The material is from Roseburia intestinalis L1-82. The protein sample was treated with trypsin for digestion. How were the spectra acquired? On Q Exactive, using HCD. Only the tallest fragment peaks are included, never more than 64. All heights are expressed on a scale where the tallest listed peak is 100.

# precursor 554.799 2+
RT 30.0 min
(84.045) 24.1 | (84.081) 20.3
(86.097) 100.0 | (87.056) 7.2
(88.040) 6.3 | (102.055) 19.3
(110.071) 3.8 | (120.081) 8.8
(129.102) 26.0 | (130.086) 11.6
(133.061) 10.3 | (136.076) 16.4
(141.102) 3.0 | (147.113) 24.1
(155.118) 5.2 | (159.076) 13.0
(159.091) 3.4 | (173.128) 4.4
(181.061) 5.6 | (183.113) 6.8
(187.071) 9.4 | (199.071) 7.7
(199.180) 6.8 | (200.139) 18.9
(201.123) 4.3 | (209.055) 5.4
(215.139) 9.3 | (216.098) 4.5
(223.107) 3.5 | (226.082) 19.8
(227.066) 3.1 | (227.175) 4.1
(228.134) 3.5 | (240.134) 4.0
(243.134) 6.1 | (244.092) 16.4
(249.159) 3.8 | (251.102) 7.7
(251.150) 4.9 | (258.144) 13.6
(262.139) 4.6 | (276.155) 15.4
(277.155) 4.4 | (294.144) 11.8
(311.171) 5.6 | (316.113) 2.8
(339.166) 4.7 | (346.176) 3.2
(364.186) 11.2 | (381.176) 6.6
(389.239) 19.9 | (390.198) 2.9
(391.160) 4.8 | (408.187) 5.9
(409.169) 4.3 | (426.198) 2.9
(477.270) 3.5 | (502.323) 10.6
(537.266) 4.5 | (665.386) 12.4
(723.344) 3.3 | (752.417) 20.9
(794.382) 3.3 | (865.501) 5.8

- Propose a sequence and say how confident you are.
  ENLSYILEK [0.99]

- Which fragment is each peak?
  Imm-E-H2O at 84.045 | Imm-K-NH3 at 84.081 | Imm-L/I at 86.097 | Imm-N at 87.056 | a(1)+ at 102.055 | y(1)-H2O+ at 129.102 | y(1)-NH3+ at 130.086 | Imm-Y at 136.076 | y(1)+ at 147.113 | internal LS-CO at 173.128 | internal LS-H2O at 183.113 | internal IL-CO at 199.180 | internal NL-CO at 200.139 | internal LS at 201.123 | internal LE-CO at 215.139 | a(2)+ at 216.098 | internal SY-CO at 223.107 | b(2)-H2O+ at 226.082 | b(2)-NH3+ at 227.066 | internal IL at 227.175 | internal NL at 228.134 | internal LE at 243.134 | b(2)+ at 244.092 | internal YI-CO at 249.159 | internal SY at 251.102 | y(2)-H2O+ at 258.144 | y(2)+ at 276.155 | internal YI at 277.155 | b(3)-H2O+ at 339.166 | internal LSY-H2O at 346.176 | internal LSY at 364.186 | y(3)+ at 389.239 | b(4)-H2O+ at 426.198 | internal LSYI at 477.270 | y(4)+ at 502.323 | y(5)+ at 665.386 | y(6)+ at 752.417 | y(7)+ at 865.501

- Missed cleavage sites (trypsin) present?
  Missed sites: 0.

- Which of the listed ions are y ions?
  y1, y2, y3, y4, y5, y6 and y7.

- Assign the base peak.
  The identity of the m/z 86.097 peak is Imm-L/I: the immonium ion of leucine or isoleucine.